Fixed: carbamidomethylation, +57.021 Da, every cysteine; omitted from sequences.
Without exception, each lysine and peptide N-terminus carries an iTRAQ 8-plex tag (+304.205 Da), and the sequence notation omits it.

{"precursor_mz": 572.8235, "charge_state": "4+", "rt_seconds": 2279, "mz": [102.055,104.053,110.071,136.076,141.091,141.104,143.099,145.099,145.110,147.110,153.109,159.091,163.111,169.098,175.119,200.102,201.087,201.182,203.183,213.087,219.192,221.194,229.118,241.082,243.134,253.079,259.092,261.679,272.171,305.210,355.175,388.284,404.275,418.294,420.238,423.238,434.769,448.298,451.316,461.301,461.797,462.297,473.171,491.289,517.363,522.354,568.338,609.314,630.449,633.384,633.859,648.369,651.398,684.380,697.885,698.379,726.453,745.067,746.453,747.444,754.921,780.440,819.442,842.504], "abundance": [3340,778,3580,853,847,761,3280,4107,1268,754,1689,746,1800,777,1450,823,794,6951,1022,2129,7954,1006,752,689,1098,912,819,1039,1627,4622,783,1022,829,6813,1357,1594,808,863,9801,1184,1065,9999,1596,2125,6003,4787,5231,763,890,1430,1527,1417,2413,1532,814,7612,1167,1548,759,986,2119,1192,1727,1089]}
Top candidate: WKPDMELEEAK [99%]
Formula: C82[13C]21H166N23[15N]3O29S
Calculated mass: 2287.2650 Da
Share of listed intensity explained: 43%
Backbone bonds with an ion: 9 of 10
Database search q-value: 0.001
Protein match: Proteasome subunit beta (C7M84_022251, A0A3R7MJS2)
Location: 150-160
Species: Penaeus vannamei
Neutral mass: 2287.265 Da
Fragment annotation: 102.055 imm(E); 104.053 imm(M); 159.091 imm(W); 261.679 y2++; 305.210 intact tag; 451.316 y1+; 462.297 b2++; 473.171 PDME internal; 491.289 b1+; 522.354 y2+; 568.338 b4++; 633.384 y3-H2O+; 633.859 b5++; 651.398 y3+; 698.379 b6++; 754.921 b7++; 780.440 y4+; 819.442 b8++

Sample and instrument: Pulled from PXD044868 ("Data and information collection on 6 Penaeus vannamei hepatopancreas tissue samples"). This sample is of Penaeus vannamei origin. Conditions of this sample: material: hepatopancreas; treatment: white spot syndrome virus infection; time: 12 h post infection. Protein digestion was performed with trypsin. The measurements were made on Q Exactive HF.